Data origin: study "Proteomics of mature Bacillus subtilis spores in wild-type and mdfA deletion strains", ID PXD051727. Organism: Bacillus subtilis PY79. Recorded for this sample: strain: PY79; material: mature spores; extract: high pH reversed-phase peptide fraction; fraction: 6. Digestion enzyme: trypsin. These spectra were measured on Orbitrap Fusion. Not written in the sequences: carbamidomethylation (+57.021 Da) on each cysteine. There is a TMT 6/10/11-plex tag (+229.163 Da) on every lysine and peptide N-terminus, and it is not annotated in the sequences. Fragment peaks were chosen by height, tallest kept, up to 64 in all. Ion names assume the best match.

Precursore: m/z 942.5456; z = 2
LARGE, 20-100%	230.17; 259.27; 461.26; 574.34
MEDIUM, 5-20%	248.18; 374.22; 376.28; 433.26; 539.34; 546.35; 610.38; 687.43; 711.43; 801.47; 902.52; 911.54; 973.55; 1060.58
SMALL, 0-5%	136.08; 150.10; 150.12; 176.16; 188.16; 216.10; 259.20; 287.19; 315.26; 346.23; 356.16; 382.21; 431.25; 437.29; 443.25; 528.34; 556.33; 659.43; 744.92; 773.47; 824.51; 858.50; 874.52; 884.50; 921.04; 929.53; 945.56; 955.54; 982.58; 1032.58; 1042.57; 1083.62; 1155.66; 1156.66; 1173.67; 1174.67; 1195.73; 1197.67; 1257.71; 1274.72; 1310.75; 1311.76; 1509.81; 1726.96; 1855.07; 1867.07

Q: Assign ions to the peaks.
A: 376.28 -> y(1) +K; 539.34 -> y(2) +Y; 610.38 -> y(3) +A; 711.43 -> y(4) +T; 824.51 -> y(5) +I; 911.54 -> y(6) +S; 982.58 -> y(7) +A; 1083.62 -> y(8) +T; 1197.67 -> y(9) +N; 1310.75 -> y(10) +I; 287.19 -> b(1) +G; 374.22 -> b(2) +S; 461.26 -> b(3) +S; 574.34 -> b(4) +I; 687.43 -> b(5) +I; 801.47 -> b(6) +N; 902.52 -> b(7) +T; 973.55 -> b(8) +A; 1060.58 -> b(9) +S; 1173.67 -> b(10) +I; 1274.72 -> b(11) +T; 443.25 -> b(3)-H2O; 556.33 -> b(4)-H2O; 884.50 -> b(7)-H2O; 955.54 -> b(8)-H2O; 1042.57 -> b(9)-H2O; 1155.66 -> b(10)-H2O; 259.20 -> a(1); 346.23 -> a(2); 433.26 -> a(3); 546.35 -> a(4); 659.43 -> a(5); 773.47 -> a(6); 874.52 -> a(7); 945.56 -> a(8); 216.10 -> int(NT); 136.08 -> Y immonium; 230.17 -> cleaved tag; 1156.66 -> b(10)-H2O isotope; 1174.67 -> b(10) isotope; 1311.76 -> y(10) isotope

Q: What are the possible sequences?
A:
1. GSSIINTASITAYK, 99%

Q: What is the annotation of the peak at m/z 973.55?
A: It is b(8) at m/z 973.55: the first 8 residues (GSSIINTA), charge 1+.

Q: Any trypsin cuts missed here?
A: No site was missed.

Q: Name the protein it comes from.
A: Uncharacterized oxidoreductase YhxC (yhxC, P40397), residues 169 to 182.

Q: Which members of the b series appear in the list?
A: b1, b2, b3, b4, b5, b6, b7, b8, b9, b10 and b11.